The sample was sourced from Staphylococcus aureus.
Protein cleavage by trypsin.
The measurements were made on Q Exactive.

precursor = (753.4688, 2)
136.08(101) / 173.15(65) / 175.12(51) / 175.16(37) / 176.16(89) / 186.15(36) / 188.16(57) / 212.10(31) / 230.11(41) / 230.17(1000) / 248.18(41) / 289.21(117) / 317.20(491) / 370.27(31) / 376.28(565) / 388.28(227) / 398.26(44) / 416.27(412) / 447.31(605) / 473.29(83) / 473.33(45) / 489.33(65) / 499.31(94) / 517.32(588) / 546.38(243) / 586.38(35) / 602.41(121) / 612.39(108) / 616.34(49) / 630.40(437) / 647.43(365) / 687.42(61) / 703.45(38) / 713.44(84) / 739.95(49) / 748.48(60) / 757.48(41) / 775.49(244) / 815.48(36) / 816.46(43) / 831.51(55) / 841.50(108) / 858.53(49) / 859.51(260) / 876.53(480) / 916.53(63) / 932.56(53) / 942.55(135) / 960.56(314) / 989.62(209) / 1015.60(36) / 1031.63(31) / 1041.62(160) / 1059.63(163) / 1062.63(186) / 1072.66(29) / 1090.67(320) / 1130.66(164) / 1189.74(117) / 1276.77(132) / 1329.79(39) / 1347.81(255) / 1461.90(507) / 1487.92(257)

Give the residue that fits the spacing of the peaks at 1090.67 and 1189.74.
A gap of 99.07 fits valine (V), residue mass 99.07.

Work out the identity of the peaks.
ion	m/z
y1	376.28
y2	447.31
y3	546.38
y4	647.43
y5	775.49
y6	876.53
y7	989.62
y8	1090.67
y9	1189.74
b1	317.20
b2	416.27
b3	517.32
b4	630.40
b6	859.51
b7	960.56
b8	1059.63
b9	1130.66
y5-H2O	757.48
y6-H2O	858.53
y8-H2O	1072.66
b2-H2O	398.26
b3-H2O	499.31
b4-H2O	612.39
b5-H2O	713.44
b6-H2O	841.50
b7-H2O	942.55
b8-H2O	1041.62
a1	289.21
a2	388.28
a3	489.33
a4	602.41
a6	831.51
a7	932.56
a8	1031.63
int. TQ-H2O	212.10
int. TQ	230.11
tag ion	230.17

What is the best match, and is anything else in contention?
#1 (+229.16)-SVTLTQTVAK(+229.16)	0.99

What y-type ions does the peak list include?
y1, y2, y3, y4, y5, y6, y7, y8 and y9.

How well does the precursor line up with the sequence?
Expected m/z 753.4688; deviation 0.0 ppm.